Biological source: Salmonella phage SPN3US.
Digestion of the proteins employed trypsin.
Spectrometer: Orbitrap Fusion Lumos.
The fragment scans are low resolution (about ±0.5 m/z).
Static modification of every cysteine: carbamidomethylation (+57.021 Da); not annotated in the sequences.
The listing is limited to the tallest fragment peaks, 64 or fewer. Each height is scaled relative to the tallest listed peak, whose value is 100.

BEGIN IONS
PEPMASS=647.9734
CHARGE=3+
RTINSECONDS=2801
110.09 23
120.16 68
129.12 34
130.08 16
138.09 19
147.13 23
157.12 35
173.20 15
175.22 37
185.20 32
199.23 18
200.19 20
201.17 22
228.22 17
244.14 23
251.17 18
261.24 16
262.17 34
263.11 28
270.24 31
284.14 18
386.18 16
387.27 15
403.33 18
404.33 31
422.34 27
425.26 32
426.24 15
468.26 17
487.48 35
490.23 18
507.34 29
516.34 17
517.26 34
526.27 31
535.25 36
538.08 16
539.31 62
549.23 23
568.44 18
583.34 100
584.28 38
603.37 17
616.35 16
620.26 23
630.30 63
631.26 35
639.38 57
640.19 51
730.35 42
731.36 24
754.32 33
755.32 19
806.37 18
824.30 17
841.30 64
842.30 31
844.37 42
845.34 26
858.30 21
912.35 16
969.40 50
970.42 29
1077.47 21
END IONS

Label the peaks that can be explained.
583.34 (b5), 120.16 (imm F), 841.30 (y7), 969.40 (y9), 730.35 (b6), 844.37 (b7), 584.28 (b5 13C), 175.22 (y1), 157.12 (y1-H2O), 487.48 (b8^2), 262.17 (y2), 129.12 (a1), 754.32 (y6), 425.26 (y3), 842.30 (y7 13C), 270.24 (b2), 526.27 (y4), 970.42 (y9 13C), 845.34 (b7 13C), 731.36 (b6 13C), 244.14 (y2-H2O), 755.32 (y6 13C), 468.26 (b4), 824.30 (y7-NH3), 912.35 (y8)

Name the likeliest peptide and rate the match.
RLPTDFNEGASNNTYSR (very strong, 99%)

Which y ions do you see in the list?
y1, y2, y3, y4, y6, y7, y8 and y9.

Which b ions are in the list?
b2, b4, b5, b6, b7 and b8.